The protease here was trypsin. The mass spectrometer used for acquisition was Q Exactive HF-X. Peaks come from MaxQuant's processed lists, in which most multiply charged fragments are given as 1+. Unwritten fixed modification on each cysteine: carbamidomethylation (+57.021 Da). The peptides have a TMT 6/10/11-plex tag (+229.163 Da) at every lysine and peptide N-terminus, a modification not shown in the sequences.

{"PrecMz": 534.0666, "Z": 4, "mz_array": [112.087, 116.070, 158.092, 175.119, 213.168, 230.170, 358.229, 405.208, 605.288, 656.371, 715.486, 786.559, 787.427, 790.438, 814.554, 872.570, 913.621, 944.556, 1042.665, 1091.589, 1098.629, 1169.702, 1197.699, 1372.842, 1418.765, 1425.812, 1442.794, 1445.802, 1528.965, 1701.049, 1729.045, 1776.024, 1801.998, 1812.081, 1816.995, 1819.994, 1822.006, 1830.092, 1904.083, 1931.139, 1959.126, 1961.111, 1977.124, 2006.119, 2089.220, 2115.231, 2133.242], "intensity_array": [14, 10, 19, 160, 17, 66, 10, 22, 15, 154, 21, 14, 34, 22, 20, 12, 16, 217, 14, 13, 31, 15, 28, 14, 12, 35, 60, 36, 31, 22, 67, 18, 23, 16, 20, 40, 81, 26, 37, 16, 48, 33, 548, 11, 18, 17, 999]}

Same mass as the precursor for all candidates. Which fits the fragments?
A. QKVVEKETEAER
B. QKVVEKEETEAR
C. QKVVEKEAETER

C, which is QKVVEKEAETER.

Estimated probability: 0.99
Fragment ions: [(112.087, "Imm-R-NH3"), (158.092, "y1-NH3"), (175.119, "y1"), (230.170, "intact tag"), (358.229, "b1"), (405.208, "y3"), (605.288, "y5"), (715.486, "b2"), (786.559, "a3"), (814.554, "b3"), (913.621, "b4"), (1042.665, "b5"), (1091.589, "y7"), (1418.765, "y10"), (1528.965, "b7"), (1701.049, "a9"), (1729.045, "b9"), (1776.024, "y11"), (1812.081, "b10-H2O"), (1830.092, "b10"), (1931.139, "a11"), (1959.126, "b11"), (2133.242, "precursor")]